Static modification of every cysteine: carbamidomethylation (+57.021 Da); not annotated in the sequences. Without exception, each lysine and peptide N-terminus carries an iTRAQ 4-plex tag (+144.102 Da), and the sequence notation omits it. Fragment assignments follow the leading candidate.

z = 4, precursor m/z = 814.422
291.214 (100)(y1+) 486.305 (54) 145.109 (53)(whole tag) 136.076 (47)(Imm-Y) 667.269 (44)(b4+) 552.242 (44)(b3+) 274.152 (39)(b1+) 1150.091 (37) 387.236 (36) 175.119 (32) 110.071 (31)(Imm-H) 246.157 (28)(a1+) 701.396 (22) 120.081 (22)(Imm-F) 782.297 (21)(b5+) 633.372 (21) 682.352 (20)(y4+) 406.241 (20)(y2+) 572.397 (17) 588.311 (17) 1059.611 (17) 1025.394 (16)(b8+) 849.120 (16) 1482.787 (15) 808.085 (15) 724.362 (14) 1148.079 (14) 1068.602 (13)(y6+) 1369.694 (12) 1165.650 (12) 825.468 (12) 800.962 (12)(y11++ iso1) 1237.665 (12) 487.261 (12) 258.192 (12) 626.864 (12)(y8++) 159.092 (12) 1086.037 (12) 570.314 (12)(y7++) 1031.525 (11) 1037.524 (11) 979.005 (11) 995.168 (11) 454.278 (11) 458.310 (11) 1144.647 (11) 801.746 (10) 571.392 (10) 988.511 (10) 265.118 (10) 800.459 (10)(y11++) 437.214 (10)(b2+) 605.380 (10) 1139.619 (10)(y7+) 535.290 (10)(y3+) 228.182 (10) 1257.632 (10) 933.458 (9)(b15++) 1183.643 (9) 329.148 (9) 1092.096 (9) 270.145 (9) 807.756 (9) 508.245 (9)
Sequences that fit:
* EYDDN[Deamidated]GEGITIFRPLHLANKFEDK [probable]
Elemental formula: C138[13C]9H224N35[15N]3O45; Backbone bonds with an ion: 15 of 23; From protein: Protein disulfide-isomerase A3 (Pdia3, P27773); Location: 195-218; Neutral mass: 3253.659 Da; Order not shown by the fragments: G6-G8, I9-R13, P14-L15, N19-K20

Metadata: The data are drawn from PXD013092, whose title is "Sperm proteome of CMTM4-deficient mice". Sample organism: Mus musculus. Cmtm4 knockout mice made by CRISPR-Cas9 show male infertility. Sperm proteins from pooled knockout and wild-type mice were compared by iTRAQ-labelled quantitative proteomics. Enzyme used for proteolysis: trypsin. MS instrument: Q Exactive.